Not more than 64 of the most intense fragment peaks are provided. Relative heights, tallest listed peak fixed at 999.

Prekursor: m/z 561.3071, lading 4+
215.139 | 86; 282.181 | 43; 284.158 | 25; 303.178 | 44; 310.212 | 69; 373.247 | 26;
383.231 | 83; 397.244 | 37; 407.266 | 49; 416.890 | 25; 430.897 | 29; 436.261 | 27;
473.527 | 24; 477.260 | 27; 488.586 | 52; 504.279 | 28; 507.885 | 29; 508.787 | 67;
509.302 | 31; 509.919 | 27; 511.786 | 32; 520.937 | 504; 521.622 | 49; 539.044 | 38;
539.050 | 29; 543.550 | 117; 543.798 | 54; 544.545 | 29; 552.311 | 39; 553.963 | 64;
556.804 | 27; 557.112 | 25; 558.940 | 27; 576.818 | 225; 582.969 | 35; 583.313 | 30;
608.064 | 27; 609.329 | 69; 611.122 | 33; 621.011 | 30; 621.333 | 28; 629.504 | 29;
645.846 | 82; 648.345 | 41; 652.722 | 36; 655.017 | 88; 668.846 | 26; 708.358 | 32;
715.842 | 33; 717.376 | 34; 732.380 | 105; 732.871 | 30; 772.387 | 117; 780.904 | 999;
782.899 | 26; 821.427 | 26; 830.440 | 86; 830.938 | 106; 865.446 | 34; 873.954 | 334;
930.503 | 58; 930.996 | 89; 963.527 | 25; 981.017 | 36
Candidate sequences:
1) APLTLSVPSSHHQSLLRDRQ, good
Modified residues: none; Chemical formula: C96H160N32O30; Mass error: +0.7 ppm; Matched intensity: 68%; Bonds covered: 9 of 19; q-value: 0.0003; Residues whose order the peaks leave open: P2-L3, S9-H11, H12-D18, R19-Q20
Identified fragments:
ion	m/z
LT internal	215.139
b3	282.181
y2	303.178
b4	383.231
LSVP internal	397.244
y12^3	488.586
y13^3	520.937
y19^4	543.550
y19^4 isotope	543.798
y14^3	553.963
precursor-18^4	556.804
y9^2	576.818
y15^3	582.969
y12^2	732.380
y13-17^2	772.387
y13^2	780.904
y14-18^2	821.427
y14^2	830.440
y14^2 isotope	830.938
y15-17^2	865.446
y15^2	873.954
y16^2	930.503
y17^2	981.017

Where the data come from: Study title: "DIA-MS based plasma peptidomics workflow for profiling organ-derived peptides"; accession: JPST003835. Sample species: Mus musculus. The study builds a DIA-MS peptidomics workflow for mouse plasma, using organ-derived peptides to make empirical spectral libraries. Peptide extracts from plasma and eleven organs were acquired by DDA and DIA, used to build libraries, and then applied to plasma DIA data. Experimental condition: material: hippocampus; extract: endogenous peptide extract. Data were acquired on peptides that had not been treated with a protease. Instrument: timsTOF HT.